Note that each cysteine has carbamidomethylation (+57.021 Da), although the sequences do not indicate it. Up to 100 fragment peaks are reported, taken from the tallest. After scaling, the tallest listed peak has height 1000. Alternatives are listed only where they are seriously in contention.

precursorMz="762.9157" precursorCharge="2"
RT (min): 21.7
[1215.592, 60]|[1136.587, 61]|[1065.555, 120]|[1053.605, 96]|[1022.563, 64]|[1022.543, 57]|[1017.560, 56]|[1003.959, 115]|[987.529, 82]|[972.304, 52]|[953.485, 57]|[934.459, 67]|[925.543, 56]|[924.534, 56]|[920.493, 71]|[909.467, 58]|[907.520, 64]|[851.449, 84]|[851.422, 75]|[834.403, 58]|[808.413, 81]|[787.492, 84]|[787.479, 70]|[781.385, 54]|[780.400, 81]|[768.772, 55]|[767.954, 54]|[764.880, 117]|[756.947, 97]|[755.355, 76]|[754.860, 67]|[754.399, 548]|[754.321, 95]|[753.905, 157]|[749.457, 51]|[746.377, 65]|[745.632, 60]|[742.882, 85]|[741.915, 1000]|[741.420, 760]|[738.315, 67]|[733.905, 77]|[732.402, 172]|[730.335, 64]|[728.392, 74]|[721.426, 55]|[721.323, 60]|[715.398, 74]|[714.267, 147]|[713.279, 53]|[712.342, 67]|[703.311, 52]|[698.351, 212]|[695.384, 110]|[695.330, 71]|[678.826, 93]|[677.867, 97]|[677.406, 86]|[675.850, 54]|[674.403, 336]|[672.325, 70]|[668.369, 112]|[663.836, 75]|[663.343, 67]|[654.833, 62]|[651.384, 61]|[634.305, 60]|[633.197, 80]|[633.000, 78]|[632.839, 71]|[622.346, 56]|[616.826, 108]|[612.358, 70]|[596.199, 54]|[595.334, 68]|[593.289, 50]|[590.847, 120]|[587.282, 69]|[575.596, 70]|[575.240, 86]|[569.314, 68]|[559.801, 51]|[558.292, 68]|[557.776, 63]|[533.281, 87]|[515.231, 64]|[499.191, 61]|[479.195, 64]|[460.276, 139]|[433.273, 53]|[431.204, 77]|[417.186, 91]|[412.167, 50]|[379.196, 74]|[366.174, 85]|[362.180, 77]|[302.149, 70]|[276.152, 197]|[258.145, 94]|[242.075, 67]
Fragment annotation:
276.152: y2+ +EK
460.276: y4+ +AL
674.403: y6+ +TL
787.492: y7+ +I
924.534: y8+ +H
612.358: y10++ +K(carb)Q
851.449: b7+
1065.555: b9+ +TL
533.281: b9++
1136.587: b10+ +A
258.145: y2-H2O+
907.520: y8-NH3+
668.369: y11-NH3++
721.323: b6-NH3+
834.403: b7-NH3+
934.459: b8-H2O+
559.801: b10-H2O++
616.826: b11-NH3++
753.905: precursor-H2O++
754.399: precursor-NH3++
925.543: y8+ M+1
Peptide: ATEK(carb)QHITLALEK
Estimated probability: 35%
Could also be: (carb)-ATEKQHITLALEK (35%); none of these (30%)
Same sequence; the site is what is uncertain.
Observed mass: 1523.817 Da

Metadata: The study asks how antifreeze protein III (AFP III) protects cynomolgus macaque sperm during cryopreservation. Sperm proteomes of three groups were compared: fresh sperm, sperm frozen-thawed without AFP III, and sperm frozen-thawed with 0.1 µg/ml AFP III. The sample: organism: Macaca fascicularis; material: sperm. Proteolysis: trypsin. The experiment used timsTOF Pro as its mass spectrometer.